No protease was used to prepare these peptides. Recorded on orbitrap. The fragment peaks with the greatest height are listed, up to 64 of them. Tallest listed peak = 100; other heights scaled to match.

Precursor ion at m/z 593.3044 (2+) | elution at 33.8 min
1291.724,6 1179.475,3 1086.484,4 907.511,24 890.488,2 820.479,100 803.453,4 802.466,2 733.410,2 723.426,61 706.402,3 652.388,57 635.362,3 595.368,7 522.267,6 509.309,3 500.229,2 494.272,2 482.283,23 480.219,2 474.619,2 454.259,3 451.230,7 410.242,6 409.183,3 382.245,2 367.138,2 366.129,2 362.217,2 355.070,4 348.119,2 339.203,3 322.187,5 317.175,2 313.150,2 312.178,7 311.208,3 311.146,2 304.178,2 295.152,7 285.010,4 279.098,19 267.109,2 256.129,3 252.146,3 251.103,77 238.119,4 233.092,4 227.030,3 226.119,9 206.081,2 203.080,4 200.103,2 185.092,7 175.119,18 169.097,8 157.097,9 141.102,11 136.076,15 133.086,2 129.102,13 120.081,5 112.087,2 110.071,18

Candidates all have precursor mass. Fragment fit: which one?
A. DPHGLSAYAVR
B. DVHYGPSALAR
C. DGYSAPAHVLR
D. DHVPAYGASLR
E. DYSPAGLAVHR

E.

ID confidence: 0.99
Fragment ions:
imm. H: 110.071
imm. R-NH3: 112.087
imm. Y: 136.076
internal-PA-CO: 141.102
internal-SP-CO: 157.097
internal-PA: 169.097
y1: 175.119
internal-SP: 185.092
internal-PAG: 226.119
internal-SPA-H2O: 238.119
a2: 251.103
internal-SPA: 256.129
b2: 279.098
y2-NH3: 295.152
y2: 312.178
internal-SPAG: 313.150
internal-PAGL: 339.203
b3-H2O: 348.119
y7++: 362.217
b3: 366.129
internal-PAGLA: 410.242
y9++: 454.259
y4: 482.283
internal-PAGLAV: 509.309
y5: 595.368
y6-NH3: 635.362
y6: 652.388
y7-NH3: 706.402
y7: 723.426
y8-NH3: 803.453
y8: 820.479
y9-NH3: 890.488
y9: 907.511